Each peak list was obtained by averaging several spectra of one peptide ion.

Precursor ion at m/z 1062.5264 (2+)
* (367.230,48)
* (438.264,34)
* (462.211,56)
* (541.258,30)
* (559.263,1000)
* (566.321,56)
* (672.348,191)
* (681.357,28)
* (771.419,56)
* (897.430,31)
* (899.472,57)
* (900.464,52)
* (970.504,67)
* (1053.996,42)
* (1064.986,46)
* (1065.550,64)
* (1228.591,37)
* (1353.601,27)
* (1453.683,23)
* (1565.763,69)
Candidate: GPLVAQDSQEEAQVIPADEK
Probability correct: 99%
Bond coverage: 11 of 19
Marked peaks: b4 367.230, b5 438.264, y4 462.211, y5-H2O 541.258, y5 559.263, b6 566.321, y6 672.348, b7 681.357, y7 771.419, y8 899.472, y8 isotope 900.464, y9 970.504, precursor-NH3^2 1053.996, y11 1228.591, b13 1353.601, b15 1565.763

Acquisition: Taxon: Zea mays. Fragmented by CID.